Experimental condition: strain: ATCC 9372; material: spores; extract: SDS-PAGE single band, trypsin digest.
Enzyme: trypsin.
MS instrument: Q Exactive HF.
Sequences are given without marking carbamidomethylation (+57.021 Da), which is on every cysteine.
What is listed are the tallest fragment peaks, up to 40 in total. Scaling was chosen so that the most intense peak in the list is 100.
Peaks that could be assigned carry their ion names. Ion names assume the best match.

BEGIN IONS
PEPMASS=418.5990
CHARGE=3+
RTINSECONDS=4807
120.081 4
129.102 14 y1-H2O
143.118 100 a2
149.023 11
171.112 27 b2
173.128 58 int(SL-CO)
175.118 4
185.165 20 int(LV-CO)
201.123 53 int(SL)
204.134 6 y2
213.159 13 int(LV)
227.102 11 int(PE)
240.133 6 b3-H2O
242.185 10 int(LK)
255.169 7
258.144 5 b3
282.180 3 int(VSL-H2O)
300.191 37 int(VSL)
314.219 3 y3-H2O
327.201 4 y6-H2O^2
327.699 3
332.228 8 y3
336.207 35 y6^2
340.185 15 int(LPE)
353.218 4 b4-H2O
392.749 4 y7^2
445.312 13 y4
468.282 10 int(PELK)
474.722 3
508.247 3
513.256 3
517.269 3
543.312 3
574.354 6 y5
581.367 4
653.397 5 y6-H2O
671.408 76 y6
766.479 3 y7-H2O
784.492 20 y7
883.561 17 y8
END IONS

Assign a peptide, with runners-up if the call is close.
AVSLVLPELKGK (99%)

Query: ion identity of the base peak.
What appears at m/z 143.118 is a2, namely the first 2 residues (AV), charge 1+, minus CO.

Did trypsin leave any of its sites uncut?
1, on the C-terminal side of K10.